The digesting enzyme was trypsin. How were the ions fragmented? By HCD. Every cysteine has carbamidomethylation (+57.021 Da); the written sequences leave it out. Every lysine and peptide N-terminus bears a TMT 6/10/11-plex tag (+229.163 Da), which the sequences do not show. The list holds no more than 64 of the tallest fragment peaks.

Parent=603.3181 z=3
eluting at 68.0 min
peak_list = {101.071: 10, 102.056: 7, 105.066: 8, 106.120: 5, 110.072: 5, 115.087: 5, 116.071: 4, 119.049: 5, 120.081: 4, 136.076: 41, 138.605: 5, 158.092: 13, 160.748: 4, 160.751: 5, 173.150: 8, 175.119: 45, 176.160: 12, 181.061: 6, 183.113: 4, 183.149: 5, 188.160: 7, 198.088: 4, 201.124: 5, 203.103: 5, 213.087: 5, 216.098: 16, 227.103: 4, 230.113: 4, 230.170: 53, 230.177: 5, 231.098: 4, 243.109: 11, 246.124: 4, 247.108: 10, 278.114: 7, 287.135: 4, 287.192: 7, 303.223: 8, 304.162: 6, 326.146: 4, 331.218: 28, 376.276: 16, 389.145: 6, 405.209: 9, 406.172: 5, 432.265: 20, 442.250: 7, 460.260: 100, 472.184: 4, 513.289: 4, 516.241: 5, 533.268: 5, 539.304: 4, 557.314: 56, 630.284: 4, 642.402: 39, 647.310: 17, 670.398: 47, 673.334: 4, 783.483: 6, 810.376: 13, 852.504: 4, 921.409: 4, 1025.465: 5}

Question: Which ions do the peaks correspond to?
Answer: 175.119 = y1 +R; 304.162 = y2 +E; 405.209 = y3 +T; 533.268 = y4 +Q; 647.310 = y5 +N; 810.376 = y6 +Y; 1025.465 = y8 +SQ; 331.218 = b1 +T; 460.260 = b2 +E; 557.314 = b3 +P; 670.398 = b4 +I; 783.483 = b5 +L; 158.092 = y1-NH3; 287.135 = y2-NH3; 516.241 = y4-NH3; 630.284 = y5-NH3; 921.409 = y7-NH3; 442.250 = b2-H2O; 539.304 = b3-H2O; 852.504 = b6-H2O; 303.223 = a1; 432.265 = a2; 642.402 = a4; 183.113 = LS-H2O internal; 198.088 = SQ-H2O internal; 201.124 = LS internal; 203.103 = TE-CO internal; 213.087 = TE-H2O internal; 216.098 = SQ internal; 227.103 = EP internal; 230.113 = QT internal; 231.098 = TE internal; 243.109 = NQ internal; 278.114 = YN internal; 406.172 = QYN internal; 101.071 = imm Q; 102.056 = imm E; 136.076 = imm Y; 230.170 = cleaved tag

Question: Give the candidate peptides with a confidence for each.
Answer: TEPILSQYNQTER
Probability: 99%

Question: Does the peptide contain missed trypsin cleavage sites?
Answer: Count: 0.

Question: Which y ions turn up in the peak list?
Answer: y1, y2, y3, y4, y5, y6 and y8.

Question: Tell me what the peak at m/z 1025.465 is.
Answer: It is y8 at m/z 1025.465: the last 8 residues (SQYNQTER), charge 1+.

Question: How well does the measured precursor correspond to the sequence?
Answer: Theory gives m/z 603.3178; the error is then +0.5 ppm.